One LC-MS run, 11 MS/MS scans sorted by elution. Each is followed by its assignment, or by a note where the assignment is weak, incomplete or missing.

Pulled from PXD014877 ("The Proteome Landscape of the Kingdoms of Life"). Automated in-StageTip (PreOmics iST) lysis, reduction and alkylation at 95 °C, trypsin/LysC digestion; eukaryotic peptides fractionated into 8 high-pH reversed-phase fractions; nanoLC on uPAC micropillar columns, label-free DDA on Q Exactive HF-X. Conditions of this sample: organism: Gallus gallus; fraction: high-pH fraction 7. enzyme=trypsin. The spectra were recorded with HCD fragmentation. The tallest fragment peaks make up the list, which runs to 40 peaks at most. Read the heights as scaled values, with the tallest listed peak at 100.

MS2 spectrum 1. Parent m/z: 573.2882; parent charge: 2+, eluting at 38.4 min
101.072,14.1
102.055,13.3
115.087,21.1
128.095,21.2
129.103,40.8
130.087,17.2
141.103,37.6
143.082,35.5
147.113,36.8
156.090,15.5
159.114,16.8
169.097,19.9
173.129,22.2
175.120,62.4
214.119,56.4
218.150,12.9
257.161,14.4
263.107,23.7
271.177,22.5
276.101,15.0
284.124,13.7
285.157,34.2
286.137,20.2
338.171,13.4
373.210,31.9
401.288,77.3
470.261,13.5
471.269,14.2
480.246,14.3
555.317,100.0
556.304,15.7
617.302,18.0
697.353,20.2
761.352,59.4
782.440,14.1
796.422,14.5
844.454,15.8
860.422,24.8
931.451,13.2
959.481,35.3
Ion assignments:
147.11 → y1
373.21 → y3
617.30 → y5
761.35 → y7
860.42 → y8
931.45 → y9
143.08 → b2
214.12 → b3
285.16 → b4
129.10 → y1-18
130.09 → y1-17
697.35 → y7-64
796.42 → y8-64
115.09 → a2
257.16 → a4
102.06 → imm E
Rank 1: AAAAVGSPM[Oxidation]PEK picked at isotope +1
Certainty: confident
Explained intensity: 42% | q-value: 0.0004 | Precursor neutral mass: 1144.562 Da (M+1 peak) | Residues the ladder does not order: G6-S7, P8-M9, P10-E11

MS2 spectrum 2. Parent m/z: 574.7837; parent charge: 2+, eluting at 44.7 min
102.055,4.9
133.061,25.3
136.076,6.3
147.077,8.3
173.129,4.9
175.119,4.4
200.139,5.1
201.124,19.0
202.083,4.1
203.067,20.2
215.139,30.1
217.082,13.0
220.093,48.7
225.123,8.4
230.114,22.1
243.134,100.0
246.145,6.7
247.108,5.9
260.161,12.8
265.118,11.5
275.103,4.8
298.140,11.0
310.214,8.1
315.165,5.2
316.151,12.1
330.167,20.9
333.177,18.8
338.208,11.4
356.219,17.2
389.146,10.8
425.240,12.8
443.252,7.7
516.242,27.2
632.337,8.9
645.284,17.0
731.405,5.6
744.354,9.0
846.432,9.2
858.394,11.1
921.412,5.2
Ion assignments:
632.34 → y7
731.41 → y8
846.43 → y9
203.07 → b2
200.14 → y2-18
201.12 → y2-17
Rank 1: SDVDVNAAASAK picked at isotope +1
Certainty: fairly confident
Explained intensity: 11% | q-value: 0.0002 | Precursor neutral mass: 1147.553 Da (M+1 peak) | Residues the ladder does not order: S1-D2, N6-K12

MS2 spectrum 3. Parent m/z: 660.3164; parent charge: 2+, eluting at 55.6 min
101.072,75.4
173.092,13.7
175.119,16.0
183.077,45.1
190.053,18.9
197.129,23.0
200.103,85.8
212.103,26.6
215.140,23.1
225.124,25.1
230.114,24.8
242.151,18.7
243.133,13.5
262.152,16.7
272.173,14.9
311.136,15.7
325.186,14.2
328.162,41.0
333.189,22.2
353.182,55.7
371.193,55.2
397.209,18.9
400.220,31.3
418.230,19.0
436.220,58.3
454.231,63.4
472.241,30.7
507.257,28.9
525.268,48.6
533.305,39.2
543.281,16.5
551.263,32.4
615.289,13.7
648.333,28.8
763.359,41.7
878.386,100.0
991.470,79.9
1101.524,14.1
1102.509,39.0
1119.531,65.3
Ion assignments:
175.12 → y1
262.15 → y2
333.19 → y3
533.31 → y5
648.33 → y6
763.36 → y7
878.39 → y8
991.47 → y9
1119.53 → y10
200.10 → b2
328.16 → b3
1101.52 → y10-18
1102.51 → y10-17
551.26 → y10-18^2
615.29 → y11-18^2
183.08 → b2-17
311.14 → b3-17
242.15 → internal QL
101.07 → imm Q
Rank 1: AQQLDDDSLASR picked at isotope +1
Certainty: confident
Explained intensity: 56% | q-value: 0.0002 | Precursor neutral mass: 1318.618 Da (M+1 peak) | Residues the ladder does not order: A1-Q2, S8-L9

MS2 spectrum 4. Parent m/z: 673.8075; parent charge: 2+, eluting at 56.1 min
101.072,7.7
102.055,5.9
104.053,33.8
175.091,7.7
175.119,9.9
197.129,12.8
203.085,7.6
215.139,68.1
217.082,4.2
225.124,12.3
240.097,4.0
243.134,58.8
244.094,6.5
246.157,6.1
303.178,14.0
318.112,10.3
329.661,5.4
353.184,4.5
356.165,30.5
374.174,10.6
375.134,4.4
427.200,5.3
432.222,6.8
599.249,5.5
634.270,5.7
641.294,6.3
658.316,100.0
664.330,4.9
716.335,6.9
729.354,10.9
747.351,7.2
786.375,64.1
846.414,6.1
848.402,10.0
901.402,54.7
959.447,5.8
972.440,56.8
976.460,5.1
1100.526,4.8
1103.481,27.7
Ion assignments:
175.12 → y1
303.18 → y2
432.22 → y3
658.32 → y5
729.35 → y6
786.38 → y7
901.40 → y8
972.44 → y9
1103.48 → y10
243.13 → b2
374.17 → b3
641.29 → y5-17
225.12 → b2-18
356.17 → b3-18
427.20 → b4-18
599.25 → b6-18
102.06 → a1
215.14 → a2
175.09 → internal MA-28
203.09 → internal MA
244.09 → internal ADG
318.11 → internal MAD
375.13 → internal MADG
101.07 → imm Q
104.05 → imm M
Rank 1: ELMADGAPEEQR picked at isotope +1
Certainty: confident
Explained intensity: 87% | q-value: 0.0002 | Precursor neutral mass: 1345.600 Da (M+1 peak) | Residues the ladder does not order: E1-L2, P8-E9

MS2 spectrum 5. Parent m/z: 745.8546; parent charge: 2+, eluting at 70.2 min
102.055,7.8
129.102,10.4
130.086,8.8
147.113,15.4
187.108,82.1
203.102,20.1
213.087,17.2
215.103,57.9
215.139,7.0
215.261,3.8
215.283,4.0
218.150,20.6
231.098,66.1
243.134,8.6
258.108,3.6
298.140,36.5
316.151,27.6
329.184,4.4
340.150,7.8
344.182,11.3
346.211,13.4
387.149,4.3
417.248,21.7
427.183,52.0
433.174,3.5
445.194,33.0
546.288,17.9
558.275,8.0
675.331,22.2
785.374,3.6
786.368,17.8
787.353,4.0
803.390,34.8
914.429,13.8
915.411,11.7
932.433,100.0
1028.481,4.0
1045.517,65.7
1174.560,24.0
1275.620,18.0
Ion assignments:
147.11 → y1
218.15 → y2
346.21 → y3
417.25 → y4
546.29 → y5
675.33 → y6
803.39 → y7
932.43 → y8
1045.52 → y9
1174.56 → y10
1275.62 → y11
215.10 → b2
316.15 → b3
445.19 → b4
558.28 → b5
129.10 → y1-18
130.09 → y1-17
329.18 → y3-17
785.37 → y7-18
786.37 → y7-17
914.43 → y8-18
915.41 → y8-17
1028.48 → y9-17
298.14 → b3-18
427.18 → b4-18
187.11 → a2
203.10 → internal TE-28
213.09 → internal TE-18
215.14 → internal EI-28
231.10 → internal TE
243.13 → internal EI
258.11 → internal EQ
344.18 → internal TEI
387.15 → internal EQE
102.06 → imm E
Rank 1: DVTEIEQEEAQAK picked at isotope +1
Certainty: confident
Explained intensity: 97% | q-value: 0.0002 | Precursor neutral mass: 1489.695 Da (M+1 peak) | Residues the ladder does not order: D1-V2

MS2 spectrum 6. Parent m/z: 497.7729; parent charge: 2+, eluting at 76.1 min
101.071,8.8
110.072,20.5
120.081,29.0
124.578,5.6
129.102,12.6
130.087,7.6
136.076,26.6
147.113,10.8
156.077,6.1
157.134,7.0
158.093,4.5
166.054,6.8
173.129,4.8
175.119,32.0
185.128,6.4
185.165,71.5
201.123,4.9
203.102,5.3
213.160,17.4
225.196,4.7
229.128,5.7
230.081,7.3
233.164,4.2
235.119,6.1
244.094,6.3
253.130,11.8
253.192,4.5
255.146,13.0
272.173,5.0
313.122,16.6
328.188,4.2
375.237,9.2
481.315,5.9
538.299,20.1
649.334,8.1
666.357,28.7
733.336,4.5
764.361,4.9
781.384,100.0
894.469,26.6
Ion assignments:
175.12 → y1
375.24 → y3
538.30 → y4
666.36 → y5
781.38 → y6
894.47 → y7
213.16 → b2
328.19 → b3
158.09 → y1-17
649.33 → y5-17
764.36 → y6-17
185.17 → a2
173.13 → internal SL-28
201.12 → internal SL
244.09 → internal DQ
101.07 → imm Q
136.08 → imm Y
Rank 1: VLDQYSLR picked at isotope +1
Certainty: confident
Explained intensity: 65% | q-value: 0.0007 | Precursor neutral mass: 993.531 Da (M+1 peak) | Residues the ladder does not order: S6-L7

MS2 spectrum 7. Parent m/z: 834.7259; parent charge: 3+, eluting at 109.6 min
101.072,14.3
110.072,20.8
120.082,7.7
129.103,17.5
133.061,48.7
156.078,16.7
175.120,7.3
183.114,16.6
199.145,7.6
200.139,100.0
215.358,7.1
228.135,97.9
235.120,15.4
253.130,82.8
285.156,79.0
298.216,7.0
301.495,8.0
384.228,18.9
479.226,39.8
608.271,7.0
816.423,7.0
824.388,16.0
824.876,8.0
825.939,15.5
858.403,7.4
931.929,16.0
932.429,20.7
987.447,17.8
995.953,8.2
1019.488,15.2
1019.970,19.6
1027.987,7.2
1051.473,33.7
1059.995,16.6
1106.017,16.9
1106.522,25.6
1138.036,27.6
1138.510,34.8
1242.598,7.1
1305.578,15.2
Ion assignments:
156.08 → y1
253.13 → y2
479.23 → y4
608.27 → y5
858.40 → y7
1305.58 → y10
824.39 → y13^2
931.93 → y15^2
995.95 → y16^2
1060.00 → y17^2
1138.04 → y19^2
228.14 → b2
285.16 → b3
384.23 → b4
235.12 → y2-18
987.45 → y8-18
1027.99 → y17-64^2
1051.47 → y17-17^2
200.14 → a2
101.07 → imm Q
110.07 → imm H
932.43 → y15^2 M+1
Rank 1: NLGVQQSQGWVHYM[Oxidation]IHEPEPH
Certainty: confident
Explained intensity: 71% | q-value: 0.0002 | Precursor neutral mass: 2501.156 Da | Residues the ladder does not order: N1-L2, S7-Q8, G9-V11, H12-M14, I15-H16, P18-E19

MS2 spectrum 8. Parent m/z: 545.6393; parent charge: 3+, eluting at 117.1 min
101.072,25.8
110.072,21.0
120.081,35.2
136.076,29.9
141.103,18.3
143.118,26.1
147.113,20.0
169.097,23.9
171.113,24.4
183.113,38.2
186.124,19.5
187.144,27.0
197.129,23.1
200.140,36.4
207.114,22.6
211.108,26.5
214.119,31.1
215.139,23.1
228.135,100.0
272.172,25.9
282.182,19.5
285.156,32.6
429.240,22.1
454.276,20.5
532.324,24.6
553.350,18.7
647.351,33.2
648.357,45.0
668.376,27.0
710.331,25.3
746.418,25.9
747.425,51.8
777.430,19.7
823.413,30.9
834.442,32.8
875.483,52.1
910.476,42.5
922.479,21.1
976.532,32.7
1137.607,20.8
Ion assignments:
147.11 → y1
454.28 → y4
553.35 → y5
668.38 → y6
910.48 → y8
1137.61 → y10
228.14 → b2
211.11 → b2-17
200.14 → a2
285.16 → internal NVA
101.07 → imm Q
110.07 → imm H
Rank 1: LNVAVNLNQDVGHLK picked at isotope +1
Certainty: confident
Explained intensity: 33% | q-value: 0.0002 | Precursor neutral mass: 1633.896 Da (M+1 peak) | Residues the ladder does not order: L1-N2, V3-V5, N6-L7, N8-Q9, G12-L14

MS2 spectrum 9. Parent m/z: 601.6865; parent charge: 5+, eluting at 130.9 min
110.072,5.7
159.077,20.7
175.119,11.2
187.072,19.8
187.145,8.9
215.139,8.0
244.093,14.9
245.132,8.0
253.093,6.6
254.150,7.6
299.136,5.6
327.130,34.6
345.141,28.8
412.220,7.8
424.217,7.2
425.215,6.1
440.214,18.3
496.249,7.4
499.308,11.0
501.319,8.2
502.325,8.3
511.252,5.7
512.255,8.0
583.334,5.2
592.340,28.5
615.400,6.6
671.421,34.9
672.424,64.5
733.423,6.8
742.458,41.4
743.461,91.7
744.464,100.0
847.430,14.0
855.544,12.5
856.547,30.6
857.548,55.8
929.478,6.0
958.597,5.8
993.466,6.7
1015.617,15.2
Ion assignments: none
Rank 1: unidentified
Precursor neutral mass: 3003.396 Da

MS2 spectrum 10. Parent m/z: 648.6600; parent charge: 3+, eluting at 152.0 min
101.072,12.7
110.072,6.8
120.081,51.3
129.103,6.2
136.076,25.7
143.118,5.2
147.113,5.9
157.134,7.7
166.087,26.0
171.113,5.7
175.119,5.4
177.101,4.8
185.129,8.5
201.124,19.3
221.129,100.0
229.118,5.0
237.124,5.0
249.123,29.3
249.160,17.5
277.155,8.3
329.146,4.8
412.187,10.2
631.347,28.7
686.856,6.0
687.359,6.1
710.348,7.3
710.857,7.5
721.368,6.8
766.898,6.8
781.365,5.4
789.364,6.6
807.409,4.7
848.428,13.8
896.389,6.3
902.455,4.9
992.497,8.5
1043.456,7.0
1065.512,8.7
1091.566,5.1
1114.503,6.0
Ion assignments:
166.09 → y1
237.12 → y2
631.35 → y6
992.50 → y9
1091.57 → y10
766.90 → y14^2
848.43 → y15^2
249.12 → b2
412.19 → b3
221.13 → a2
157.13 → internal IA-28
185.13 → internal IA
201.12 → internal IS
249.16 → internal YI-28
277.16 → internal YI
329.15 → internal AEQ
101.07 → imm Q
110.07 → imm H
120.08 → imm F
136.08 → imm Y
Rank 1: TFYIAEQVSHHPPISAF
Certainty: confident
Explained intensity: 76% | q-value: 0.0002 | Precursor neutral mass: 1942.958 Da | Residues the ladder does not order: T1-F2, I4-Q7, S9-H11, P12-S15

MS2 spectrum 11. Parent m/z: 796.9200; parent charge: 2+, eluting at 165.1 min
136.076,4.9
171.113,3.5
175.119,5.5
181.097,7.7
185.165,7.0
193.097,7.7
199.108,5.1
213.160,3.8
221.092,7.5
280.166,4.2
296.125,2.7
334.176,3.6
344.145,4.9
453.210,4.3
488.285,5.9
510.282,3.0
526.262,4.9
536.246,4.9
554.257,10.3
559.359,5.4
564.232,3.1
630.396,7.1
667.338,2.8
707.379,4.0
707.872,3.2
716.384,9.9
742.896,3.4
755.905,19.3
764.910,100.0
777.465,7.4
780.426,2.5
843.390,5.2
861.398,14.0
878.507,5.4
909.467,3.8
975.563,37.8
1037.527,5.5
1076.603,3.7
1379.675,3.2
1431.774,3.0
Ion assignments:
175.12 → y1
667.34 → y5
780.43 → y6
909.47 → y7
1037.53 → y8
1379.68 → y11
213.16 → b2
185.17 → a2
136.08 → imm Y
Rank 1: LVNDLQELTDLYR picked at isotope +1
Certainty: fairly confident
Explained intensity: 11% | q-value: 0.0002 | Precursor neutral mass: 1591.825 Da (M+1 peak) | Residues the ladder does not order: L1-V2, N3-L5, T9-Y12